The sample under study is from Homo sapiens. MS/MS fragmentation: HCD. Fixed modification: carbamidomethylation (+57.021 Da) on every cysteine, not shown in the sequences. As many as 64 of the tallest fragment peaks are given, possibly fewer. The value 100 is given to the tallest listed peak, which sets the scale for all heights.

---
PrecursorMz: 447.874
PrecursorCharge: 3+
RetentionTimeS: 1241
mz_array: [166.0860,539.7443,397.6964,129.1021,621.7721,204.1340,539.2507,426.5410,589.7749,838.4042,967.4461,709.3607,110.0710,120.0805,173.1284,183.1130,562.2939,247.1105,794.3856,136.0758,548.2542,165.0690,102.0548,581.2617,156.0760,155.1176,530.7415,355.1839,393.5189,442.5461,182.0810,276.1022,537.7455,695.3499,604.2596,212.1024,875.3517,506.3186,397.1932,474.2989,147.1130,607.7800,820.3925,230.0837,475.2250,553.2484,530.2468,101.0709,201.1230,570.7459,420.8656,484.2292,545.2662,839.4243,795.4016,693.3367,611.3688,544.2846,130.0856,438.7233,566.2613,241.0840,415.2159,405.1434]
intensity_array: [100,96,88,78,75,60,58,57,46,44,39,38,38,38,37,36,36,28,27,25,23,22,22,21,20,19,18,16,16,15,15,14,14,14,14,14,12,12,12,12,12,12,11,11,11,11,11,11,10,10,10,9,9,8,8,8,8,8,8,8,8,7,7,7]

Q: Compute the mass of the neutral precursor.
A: 1340.600 Da, obtained as 3 × (m/z − 1.00728).

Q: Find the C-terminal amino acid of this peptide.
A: Lysine, K.

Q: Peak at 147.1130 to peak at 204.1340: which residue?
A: A residue mass of 57.0215, that of glycine (G), matches the observed gap of 57.0210.

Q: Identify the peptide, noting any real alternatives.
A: VM[Oxidation]QEEFSRDGK
Estimated probability: 99%

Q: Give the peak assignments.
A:
539.74 y9-17^2
129.10 y1-18
621.77 y10^2
204.13 y2
539.25 y9-18^2
426.54 precursor-64^3
589.77 y10-64^2
838.40 y7
967.45 y8
709.36 y6
120.08 imm F
183.11 b2-64
562.29 y5
247.11 b2
548.25 y9^2
102.05 imm E
355.18 y6^2
147.11 y1
820.39 y7-18
475.23 y8-18^2
101.07 imm Q
484.23 y8^2
545.27 y5-17
544.28 y5-18
130.09 y1-17
405.14 int. M[Oxidation]QE

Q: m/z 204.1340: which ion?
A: The annotation at m/z 204.1340 is y2, which stands for the last 2 residues (GK), charge 1+.

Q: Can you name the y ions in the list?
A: y1, y2, y5, y6, y7, y8, y9 and y10.

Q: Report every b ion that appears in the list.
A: b2.

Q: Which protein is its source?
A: Protein disulfide-isomerase A3 (PDIA3, P30101), residues 337 to 347.